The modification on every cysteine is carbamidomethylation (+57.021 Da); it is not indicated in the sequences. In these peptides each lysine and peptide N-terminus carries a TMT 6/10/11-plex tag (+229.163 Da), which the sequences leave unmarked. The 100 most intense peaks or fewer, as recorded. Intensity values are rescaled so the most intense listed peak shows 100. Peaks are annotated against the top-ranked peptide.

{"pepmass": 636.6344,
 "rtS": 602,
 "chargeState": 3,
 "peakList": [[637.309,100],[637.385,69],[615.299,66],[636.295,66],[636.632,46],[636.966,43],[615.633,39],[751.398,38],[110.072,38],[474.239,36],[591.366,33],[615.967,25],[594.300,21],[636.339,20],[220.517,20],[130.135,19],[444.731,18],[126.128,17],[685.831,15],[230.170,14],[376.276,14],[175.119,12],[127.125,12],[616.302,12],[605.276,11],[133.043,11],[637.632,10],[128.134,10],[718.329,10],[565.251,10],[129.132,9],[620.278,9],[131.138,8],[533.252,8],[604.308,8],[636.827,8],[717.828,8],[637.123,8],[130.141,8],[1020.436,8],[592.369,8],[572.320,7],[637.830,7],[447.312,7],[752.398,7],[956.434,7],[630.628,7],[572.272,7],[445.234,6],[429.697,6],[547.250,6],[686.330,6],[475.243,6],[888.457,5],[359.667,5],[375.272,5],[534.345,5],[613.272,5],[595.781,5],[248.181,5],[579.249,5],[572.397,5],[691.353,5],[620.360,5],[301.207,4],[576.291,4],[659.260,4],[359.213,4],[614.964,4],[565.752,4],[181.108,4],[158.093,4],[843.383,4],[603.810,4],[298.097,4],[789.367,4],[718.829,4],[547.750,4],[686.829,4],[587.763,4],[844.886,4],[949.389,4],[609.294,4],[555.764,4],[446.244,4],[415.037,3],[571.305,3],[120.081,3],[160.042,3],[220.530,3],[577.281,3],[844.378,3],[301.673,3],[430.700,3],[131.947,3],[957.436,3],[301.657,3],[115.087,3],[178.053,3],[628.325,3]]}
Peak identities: 110.072 [imm H], 126.128 [tag reporter], 127.125 [tag reporter], 128.134 [tag reporter], 129.132 [tag reporter], 130.135 [tag reporter], 130.141 [tag reporter], 131.138 [tag reporter], 133.043 [imm C(cam)], 230.170 [tag ion], 359.213 [b(1)], 376.276 [y(1)], 444.731 [y(6)++], 445.234 [y(6)++ iso1], 446.244 [a(2)], 447.312 [y(2)], 474.239 [b(2)], 475.243 [b(2) iso1], 534.345 [y(3)], 579.249 [b(8)++], 591.366 [y(4)], 592.369 [y(4) iso1], 595.781 [y(9)++], 615.299 [precursor-CH4SO+++], 615.633 [precursor-CH4SO+++ iso1], 615.967 [precursor-CH4SO+++ iso2], 616.302 [precursor-CH4SO+++ iso3], 630.628 [precursor-H2O+++], 636.632 [precursor+++], 636.966 [precursor+++ iso1], 659.260 [b(9)++], 685.831 [y(11)-CH4SO++], 686.330 [y(11)-CH4SO++ iso1], 686.829 [y(11)-CH4SO++ iso2], 717.828 [y(11)++], 718.329 [b(4)], 751.398 [y(5)], 752.398 [y(5) iso1], 789.367 [b(5)], 888.457 [y(6)], 949.389 [b(6)], 956.434 [b(7)-CH4SO], 957.436 [b(7)-CH4SO iso1], 1020.436 [b(7)]
ID: EDPM[Oxidation]ACAHCGSAK (very strong, 99%)
Modifications: oxidation on M4; Formula: C71[13C]8H128N20[15N]2O26S3; Calculated mass: 1906.8741 Da; Mass error: +3.8 ppm; Observed mass: 1906.881 Da

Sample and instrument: The biological material was derived from Oceanidesulfovibrio marinus. The sample: run type: fraction series; strain: CS1; material: cells. Digested with trypsin. These are HCD spectra acquired on Q Exactive Plus.